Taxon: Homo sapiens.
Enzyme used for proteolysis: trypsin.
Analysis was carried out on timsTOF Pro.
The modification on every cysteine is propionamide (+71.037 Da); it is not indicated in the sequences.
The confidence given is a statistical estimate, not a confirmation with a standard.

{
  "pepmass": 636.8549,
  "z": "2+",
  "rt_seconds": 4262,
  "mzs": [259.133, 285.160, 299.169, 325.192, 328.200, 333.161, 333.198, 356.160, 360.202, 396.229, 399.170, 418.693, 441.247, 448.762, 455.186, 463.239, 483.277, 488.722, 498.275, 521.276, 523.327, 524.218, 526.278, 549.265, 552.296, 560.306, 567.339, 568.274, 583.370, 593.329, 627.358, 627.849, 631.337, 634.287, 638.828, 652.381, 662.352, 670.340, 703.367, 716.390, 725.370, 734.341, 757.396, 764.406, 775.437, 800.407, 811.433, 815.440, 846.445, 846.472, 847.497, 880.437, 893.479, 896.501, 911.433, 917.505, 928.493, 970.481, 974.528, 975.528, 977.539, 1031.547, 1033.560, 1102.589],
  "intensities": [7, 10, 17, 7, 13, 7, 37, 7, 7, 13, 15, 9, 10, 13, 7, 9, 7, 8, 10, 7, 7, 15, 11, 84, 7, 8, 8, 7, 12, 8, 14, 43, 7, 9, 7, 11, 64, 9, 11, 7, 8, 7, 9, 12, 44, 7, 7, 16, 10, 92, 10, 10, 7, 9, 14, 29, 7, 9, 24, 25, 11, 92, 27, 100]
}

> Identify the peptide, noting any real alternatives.
GLAGGAALLSEWK
Estimated confidence: 99%
Alternatives: none close

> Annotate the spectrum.
1102.59 = y(11) | 846.47 = y(7) | 1031.55 = y(10) | 549.27 = y(4) | 662.35 = y(5) | 775.44 = y(6) | 627.85 = p-H2O²⁺ | 333.20 = y(2) | 917.51 = y(8) | 975.53 = y(9) iso1 | 974.53 = y(9) | 299.17 = b(4) | 498.28 = b(7)

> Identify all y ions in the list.
y2, y4, y5, y6, y7, y8, y9, y10 and y11.

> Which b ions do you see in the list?
b4 and b7.

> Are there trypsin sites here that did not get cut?
Count: 0.

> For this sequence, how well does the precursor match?
Taking 636.8510 as the calculated m/z, the error equals +6.2 ppm.